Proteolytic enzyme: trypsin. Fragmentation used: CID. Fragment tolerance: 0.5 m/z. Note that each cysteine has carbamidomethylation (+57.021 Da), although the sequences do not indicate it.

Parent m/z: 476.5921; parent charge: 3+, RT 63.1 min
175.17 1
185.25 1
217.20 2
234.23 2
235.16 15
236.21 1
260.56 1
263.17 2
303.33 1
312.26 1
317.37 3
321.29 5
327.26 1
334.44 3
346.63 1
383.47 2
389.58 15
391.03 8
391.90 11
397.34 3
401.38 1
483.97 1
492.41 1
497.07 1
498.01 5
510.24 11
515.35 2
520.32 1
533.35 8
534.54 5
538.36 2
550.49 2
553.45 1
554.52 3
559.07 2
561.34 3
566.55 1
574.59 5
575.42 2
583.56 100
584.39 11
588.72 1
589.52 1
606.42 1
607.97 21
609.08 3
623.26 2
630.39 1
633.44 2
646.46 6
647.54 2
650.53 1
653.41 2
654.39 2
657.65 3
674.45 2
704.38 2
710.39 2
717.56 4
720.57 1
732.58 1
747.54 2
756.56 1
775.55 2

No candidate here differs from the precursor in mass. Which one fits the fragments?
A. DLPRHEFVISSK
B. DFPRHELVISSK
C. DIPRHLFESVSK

Answer: B, DFPRHELVISSK. Ion types: b and y; matched: 6 for A, 14 for B and 2 for C.

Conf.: firm
Interpreted peaks:
- 234.23: y2
- 321.29: y3
- 533.35: y5
- 646.46: y6
- 583.56: y10(2+)
- 389.58: y10(3+)
- 263.17: b2
- 653.41: b5
- 391.90: b6(2+)
- 498.01: b8(2+)
- 554.52: b9(2+)
- 515.35: y5-18
- 235.16: a2
- 647.54: y6 iso1